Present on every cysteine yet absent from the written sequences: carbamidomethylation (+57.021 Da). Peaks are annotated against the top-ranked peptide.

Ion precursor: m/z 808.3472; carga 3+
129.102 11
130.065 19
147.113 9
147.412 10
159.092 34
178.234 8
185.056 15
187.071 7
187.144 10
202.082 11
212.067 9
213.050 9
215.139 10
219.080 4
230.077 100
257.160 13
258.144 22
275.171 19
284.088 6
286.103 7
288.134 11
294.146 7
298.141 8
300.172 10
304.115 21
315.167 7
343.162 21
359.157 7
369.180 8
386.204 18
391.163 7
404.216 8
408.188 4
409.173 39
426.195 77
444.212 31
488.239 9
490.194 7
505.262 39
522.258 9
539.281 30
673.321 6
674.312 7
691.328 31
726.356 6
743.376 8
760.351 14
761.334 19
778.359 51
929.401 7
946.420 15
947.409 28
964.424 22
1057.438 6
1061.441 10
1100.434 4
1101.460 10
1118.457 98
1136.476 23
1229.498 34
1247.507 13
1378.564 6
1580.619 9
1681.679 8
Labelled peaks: y1-H2O 129.102, y1 147.113, immonium W 159.092, GE internal 187.071, LT-CO internal 187.144, a2 202.082, b2-H2O 212.067, b2-NH3 213.050, LT internal 215.139, b2 230.077, y2-H2O 257.160, y2-NH3 258.144, y2 275.171, D(-h2o)GE internal 284.088, TSD-H2O internal 286.103, WT internal 288.134, LW internal 300.172, TSD internal 304.115, a3 315.167, b3 343.162, TEQ internal 359.157, y3-H2O 386.204, y3 404.216, b4-H2O 426.195, b4 444.212, y4-NH3 488.239, WTSD internal 490.194, y4 505.262, b5-H2O 539.281, y6-H2O 673.321, y6 691.328, b6 743.376, y7-H2O 760.351, y7-NH3 761.334, y7 778.359, y9-H2O 946.420, y9 964.424, y10 1061.441, y11 1118.457, y12-NH3 1229.498
Putative peptide: DNLTLWTSDMQGD(-h2o)GESGETEQK
Confidence: 60%
Also possible: DNLTLWTSD(-h2o)MQGDGESGETEQK, 10%; DNLTLWT(-h2o)SDMQGDGESGETEQK, 10%; DNLTLWTSDMQGDGE(-h2o)SGETEQK, 5%; another sequence or form, 15%
Positional isomers that this scan does not fully resolve.

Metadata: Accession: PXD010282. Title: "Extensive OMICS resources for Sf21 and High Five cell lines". The study covers Spodoptera frugiperda and Trichoplusia ni. Conditions of this sample: strain: High Five; material: cells; extract: tryptic peptides, high pH reversed-phase prefractionated; method: MaxQuant Andromeda peak list, HCD FTMS. The proteins had been digested by trypsin. Where isotope peaks gave a fragment's charge, it was converted to its singly charged m/z.